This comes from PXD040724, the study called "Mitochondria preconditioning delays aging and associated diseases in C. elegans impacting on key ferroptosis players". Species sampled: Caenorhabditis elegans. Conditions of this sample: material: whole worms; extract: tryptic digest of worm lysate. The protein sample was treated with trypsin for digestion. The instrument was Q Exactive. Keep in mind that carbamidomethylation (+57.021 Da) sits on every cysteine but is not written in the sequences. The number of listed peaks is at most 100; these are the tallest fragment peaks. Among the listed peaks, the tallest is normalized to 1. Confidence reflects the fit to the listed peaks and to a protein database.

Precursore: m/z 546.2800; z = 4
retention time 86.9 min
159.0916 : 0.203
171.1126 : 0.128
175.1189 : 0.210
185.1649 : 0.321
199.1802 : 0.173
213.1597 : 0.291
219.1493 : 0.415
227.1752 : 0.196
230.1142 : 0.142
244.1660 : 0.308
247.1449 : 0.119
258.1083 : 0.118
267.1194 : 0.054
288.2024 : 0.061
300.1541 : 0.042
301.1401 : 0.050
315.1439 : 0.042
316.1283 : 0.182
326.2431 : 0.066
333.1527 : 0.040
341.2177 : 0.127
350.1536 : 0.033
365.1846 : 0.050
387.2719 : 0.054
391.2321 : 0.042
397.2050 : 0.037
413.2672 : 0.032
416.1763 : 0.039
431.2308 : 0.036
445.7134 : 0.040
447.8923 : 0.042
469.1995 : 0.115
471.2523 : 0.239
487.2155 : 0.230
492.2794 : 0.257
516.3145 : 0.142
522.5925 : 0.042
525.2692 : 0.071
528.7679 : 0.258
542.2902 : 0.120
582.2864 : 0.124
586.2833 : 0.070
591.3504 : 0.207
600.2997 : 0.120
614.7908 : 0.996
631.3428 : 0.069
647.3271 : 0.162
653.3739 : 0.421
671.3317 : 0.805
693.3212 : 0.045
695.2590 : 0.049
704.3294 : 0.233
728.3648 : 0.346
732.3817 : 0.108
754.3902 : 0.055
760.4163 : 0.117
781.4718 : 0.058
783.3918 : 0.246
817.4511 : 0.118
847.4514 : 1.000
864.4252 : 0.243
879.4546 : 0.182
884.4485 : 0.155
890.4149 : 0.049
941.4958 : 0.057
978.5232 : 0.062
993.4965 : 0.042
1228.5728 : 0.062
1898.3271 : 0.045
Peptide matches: {"TQADALQILGDDCKHEVLR": "99%"}
Formula: C91H152N28O32S; Monoisotopic mass: 2181.0848 Da; Precursor mass error: +2.8 ppm; Matched intensity: 54%; Bonds covered: 16 of 18; Source protein: Golgi apparatus protein 1 homolog (F14E5.2, Q19459); Residues: 209-227; Organism: Caenorhabditis elegans; Observed mass: 2181.091 Da
Ions assigned:
171.11 → int LG
175.12 → y(1)
185.16 → int VL-CO
199.18 → int IL-CO
213.16 → int VL
227.18 → int IL
230.11 → b(2)
258.11 → int ADA
288.20 → y(2)
300.15 → int DAL
387.27 → y(3)
391.23 → y(6)²⁺
416.18 → b(4)
447.89 → y(11)³⁺
469.20 → b(5)-H2O
471.25 → y(7)²⁺
487.22 → b(5)
516.31 → y(4)
528.77 → y(8)²⁺
582.29 → b(6)-H2O
586.28 → y(9)²⁺
600.30 → b(6)
614.79 → y(10)²⁺
653.37 → y(5)
671.33 → y(11)²⁺
728.36 → b(7)
781.47 → y(6)
783.39 → y(13)-NH3²⁺
941.50 → y(7)
1228.57 → y(10)